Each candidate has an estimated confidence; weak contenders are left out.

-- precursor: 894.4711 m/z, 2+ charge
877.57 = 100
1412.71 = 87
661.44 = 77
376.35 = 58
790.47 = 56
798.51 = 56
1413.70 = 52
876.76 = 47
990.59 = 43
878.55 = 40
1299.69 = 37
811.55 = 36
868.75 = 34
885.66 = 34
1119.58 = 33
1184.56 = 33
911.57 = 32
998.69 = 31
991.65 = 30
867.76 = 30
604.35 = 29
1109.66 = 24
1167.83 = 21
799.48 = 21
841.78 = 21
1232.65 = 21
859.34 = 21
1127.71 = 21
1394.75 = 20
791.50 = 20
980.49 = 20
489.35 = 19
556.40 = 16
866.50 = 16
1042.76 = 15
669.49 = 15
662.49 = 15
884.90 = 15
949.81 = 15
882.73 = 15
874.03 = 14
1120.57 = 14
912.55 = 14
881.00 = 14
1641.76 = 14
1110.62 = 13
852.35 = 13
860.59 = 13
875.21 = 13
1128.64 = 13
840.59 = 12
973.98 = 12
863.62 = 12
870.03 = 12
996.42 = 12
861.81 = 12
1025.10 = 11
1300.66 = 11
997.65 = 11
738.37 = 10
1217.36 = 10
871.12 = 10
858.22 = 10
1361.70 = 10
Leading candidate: LAELELELSEGDITQK (0.99)
Formula: C77H130N18O30
Explained intensity: 69%
Precursor neutral mass: 1786.928 Da
Labelled peaks:
376.35 y3
489.35 y4
604.35 y5
661.44 y6
790.47 y7
877.57 y8
990.59 y9
1119.58 y10
1232.65 y11
1361.70 y12
556.40 b5
669.49 b6
798.51 b7
911.57 b8
998.69 b9
1127.71 b10
1184.56 b11
1299.69 b12
1412.71 b13
1641.76 b15
1109.66 b10-18
1394.75 b13-18
885.66 precursor-18(2+)
662.49 y6 iso1
791.50 y7 iso1
799.48 b7 iso1
878.55 y8 iso1
912.55 b8 iso1
991.65 y9 iso1
1110.62 b10-18 iso1
1120.57 y10 iso1
1128.64 b10 iso1
1300.66 b12 iso1
1413.70 b13 iso1

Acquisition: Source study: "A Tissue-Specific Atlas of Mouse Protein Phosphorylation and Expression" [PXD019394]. The specimen is from Mus musculus. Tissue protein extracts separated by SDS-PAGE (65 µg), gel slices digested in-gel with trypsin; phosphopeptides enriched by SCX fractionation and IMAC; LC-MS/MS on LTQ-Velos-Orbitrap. The sample: run type: fraction series; material: brain; extract: whole proteome, in-gel tryptic digest; fraction: 4. Proteolysis: trypsin. Tandem mass spectra were obtained by CID. Fragment tolerance: 0.5 m/z.